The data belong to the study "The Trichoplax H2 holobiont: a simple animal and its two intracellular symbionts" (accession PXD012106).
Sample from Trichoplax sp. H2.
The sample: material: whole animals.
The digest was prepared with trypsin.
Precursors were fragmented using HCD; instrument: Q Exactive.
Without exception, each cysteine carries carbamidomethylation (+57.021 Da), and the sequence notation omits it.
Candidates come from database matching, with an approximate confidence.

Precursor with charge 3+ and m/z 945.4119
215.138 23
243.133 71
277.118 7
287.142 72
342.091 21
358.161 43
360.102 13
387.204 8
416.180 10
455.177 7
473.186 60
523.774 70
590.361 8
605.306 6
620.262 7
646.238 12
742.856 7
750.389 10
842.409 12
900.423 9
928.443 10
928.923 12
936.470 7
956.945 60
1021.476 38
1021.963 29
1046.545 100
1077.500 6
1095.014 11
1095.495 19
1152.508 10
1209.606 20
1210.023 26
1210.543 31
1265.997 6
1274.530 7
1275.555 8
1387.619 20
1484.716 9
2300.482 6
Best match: (+42.01)-MLEDDFEGGDAGASSTYPAQCSSLRK (prob. 99%)
Modifications: acetylation on the N-terminus
Precursor mass error: -1.1 ppm
Bond coverage: 13 of 25
Peaks accounted for:
590.361: y5+
750.389: y6+
1046.545: y9+
523.774: y9++
1209.606: y10+
605.306: y10++
1484.716: y13+
742.856: y13++
842.409: y16++
928.443: y18++
956.945: y19++
1021.476: y20++
1095.014: y21++
1152.508: y22++
1210.023: y23++
1274.530: y24++
287.142: b2+
416.180: b3+
646.238: b5+
215.138: internal LE-CO
243.133: internal LE
277.118: internal FE
342.091: internal EDD-H2O
358.161: internal LED
360.102: internal EDD
473.186: internal LEDD